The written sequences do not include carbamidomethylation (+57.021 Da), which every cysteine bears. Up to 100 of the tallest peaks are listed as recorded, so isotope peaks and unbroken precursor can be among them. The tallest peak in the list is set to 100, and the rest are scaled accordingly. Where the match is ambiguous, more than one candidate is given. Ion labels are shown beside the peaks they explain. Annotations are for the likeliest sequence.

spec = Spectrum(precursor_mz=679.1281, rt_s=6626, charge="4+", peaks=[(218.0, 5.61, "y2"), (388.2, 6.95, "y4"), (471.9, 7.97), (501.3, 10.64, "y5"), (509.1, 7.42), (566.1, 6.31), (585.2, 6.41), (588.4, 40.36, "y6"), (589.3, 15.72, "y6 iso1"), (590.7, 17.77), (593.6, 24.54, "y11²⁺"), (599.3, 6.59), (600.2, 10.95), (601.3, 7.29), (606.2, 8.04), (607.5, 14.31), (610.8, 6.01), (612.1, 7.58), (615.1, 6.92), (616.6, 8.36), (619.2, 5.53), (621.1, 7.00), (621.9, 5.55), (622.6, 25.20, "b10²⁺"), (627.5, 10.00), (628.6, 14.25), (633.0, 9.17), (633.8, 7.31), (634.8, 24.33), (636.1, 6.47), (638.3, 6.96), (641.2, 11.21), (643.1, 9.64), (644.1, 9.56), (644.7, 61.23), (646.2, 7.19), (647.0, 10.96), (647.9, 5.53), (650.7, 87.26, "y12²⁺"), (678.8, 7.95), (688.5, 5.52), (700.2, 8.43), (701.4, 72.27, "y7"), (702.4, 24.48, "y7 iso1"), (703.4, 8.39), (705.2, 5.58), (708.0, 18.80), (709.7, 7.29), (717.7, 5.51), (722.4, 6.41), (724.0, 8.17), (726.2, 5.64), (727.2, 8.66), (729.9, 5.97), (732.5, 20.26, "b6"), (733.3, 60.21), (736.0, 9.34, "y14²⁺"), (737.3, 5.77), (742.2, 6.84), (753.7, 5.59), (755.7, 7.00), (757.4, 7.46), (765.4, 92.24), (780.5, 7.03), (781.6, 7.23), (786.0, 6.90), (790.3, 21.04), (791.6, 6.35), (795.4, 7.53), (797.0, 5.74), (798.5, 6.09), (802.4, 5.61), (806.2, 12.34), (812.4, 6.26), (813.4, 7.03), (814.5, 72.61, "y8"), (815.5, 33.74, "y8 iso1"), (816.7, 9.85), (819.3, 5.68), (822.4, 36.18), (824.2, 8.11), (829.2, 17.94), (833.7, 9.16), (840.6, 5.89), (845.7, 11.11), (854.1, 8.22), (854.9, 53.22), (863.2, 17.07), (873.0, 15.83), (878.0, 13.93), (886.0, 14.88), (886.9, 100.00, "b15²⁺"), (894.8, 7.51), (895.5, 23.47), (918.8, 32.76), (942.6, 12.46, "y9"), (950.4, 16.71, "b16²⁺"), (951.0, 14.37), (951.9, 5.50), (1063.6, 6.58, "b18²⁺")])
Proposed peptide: DM(ox)LREALRELIGDNEKLISIGIAK
Match confidence: confident
Share of listed intensity explained: 36% | Cleavages seen: 11 of 23 | Protein's organism: Schizosaccharomyces pombe

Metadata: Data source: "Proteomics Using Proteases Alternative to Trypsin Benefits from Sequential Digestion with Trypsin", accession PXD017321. Sampled organism(s): Schizosaccharomyces pombe OY26. Sample conditions: strain: oy26; material: whole cell lysate; extract: in-gel digest with AspN. The digest was prepared with Asp-N. Setup: LTQ Orbitrap Elite, CID. Fragment masses are of low resolution, good to about 0.5 m/z.